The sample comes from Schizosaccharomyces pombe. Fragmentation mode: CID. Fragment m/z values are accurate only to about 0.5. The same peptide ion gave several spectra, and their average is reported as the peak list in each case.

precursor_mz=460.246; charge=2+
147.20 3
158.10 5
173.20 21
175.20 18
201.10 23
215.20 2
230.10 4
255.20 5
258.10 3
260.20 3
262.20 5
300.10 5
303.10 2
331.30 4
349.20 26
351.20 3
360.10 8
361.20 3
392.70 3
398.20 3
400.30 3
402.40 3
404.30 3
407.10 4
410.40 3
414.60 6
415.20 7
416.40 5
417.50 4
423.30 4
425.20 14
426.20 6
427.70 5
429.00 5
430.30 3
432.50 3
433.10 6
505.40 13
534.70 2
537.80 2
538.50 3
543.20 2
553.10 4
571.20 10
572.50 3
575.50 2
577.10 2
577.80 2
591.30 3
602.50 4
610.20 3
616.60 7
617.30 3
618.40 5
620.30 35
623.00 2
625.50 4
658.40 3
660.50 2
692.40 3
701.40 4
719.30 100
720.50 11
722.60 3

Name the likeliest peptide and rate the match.
SIVDGVSSR
Reliability: confident

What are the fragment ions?
- 173.20: a2
- 175.20: y1
- 201.10: b2
- 262.20: y2
- 300.10: b3
- 349.20: y3
- 415.20: b4
- 430.30: y4-H2O
- 505.40: y5
- 571.20: b6
- 620.30: y6
- 658.40: b7
- 701.40: y7-H2O
- 719.30: y7